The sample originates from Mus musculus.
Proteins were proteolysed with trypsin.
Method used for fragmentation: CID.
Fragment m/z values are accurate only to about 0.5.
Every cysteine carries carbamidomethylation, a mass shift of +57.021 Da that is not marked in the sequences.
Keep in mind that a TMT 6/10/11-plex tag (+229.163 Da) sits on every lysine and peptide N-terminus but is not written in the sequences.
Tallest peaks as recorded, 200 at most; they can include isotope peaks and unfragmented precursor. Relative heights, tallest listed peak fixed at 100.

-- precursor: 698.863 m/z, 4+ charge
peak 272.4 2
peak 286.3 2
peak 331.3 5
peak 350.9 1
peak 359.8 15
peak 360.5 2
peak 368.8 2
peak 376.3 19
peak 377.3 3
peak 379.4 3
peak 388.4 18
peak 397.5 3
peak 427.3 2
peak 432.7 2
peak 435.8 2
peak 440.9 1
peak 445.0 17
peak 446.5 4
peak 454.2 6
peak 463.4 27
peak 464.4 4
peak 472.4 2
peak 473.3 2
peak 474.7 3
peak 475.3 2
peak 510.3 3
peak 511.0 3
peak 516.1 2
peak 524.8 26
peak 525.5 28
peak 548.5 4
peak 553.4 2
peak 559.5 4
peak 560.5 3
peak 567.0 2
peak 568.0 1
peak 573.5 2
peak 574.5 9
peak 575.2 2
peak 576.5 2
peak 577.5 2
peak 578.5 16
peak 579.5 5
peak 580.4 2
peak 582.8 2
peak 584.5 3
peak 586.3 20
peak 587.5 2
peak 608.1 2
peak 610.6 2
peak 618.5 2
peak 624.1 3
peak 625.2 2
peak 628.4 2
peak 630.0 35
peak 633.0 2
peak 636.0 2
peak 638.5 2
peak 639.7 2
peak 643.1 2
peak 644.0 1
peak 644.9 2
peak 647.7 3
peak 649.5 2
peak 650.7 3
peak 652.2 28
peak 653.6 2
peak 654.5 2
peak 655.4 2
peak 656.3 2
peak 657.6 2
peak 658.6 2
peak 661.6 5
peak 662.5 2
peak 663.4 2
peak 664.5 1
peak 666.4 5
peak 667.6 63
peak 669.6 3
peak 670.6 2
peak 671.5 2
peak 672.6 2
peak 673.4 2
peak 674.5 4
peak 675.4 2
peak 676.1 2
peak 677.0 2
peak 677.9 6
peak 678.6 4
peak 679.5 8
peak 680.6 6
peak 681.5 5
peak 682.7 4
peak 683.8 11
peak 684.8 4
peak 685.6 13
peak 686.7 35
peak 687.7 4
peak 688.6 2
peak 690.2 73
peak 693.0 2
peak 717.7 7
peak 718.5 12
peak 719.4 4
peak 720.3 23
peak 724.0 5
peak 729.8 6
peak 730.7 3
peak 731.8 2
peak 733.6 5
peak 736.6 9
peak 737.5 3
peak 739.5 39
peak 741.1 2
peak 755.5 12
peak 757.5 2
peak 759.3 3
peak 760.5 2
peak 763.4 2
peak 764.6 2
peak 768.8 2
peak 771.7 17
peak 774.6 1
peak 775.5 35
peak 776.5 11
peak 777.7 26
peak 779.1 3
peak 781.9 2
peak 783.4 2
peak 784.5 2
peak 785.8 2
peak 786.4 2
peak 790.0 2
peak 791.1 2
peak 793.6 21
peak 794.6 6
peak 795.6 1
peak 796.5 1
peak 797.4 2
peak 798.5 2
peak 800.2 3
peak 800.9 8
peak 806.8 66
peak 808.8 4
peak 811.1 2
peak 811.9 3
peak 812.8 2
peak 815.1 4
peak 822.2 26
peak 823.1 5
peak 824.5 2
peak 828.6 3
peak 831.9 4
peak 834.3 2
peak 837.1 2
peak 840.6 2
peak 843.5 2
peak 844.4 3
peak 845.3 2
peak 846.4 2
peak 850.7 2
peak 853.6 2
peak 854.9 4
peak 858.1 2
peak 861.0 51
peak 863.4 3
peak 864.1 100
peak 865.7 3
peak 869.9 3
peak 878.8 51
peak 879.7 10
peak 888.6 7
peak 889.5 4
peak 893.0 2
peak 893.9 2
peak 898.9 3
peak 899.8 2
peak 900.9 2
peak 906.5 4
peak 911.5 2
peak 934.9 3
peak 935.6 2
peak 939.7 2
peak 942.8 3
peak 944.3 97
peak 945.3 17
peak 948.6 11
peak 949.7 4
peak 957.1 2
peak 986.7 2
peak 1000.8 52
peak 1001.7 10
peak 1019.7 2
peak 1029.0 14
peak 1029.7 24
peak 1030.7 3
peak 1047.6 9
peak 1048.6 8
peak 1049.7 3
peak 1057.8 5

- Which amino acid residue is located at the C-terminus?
  It is lysine (K).

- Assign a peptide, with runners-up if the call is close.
  1. YLNRDPEGQPGGELMLGGTDSK, 0.99

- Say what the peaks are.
  944.3: b15++
1000.8: b16++
878.8: b14++
652.2: b9++
463.4: y2
822.2: b13++
793.6: y6
376.3: y1
578.5: y3
1029.0: b17++
718.5: y5-H2O
736.6: y5
679.5: y4
794.6: y6 iso1
579.5: y3 iso1
464.4: y2 iso1
719.4: y5-H2O iso1
906.5: y7
377.3: y1 iso1
737.5: y5 iso1

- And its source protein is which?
  Cathepsin D (Ctsd, P18242), residues 230 to 251 (not unique: other genes encoding it, 1).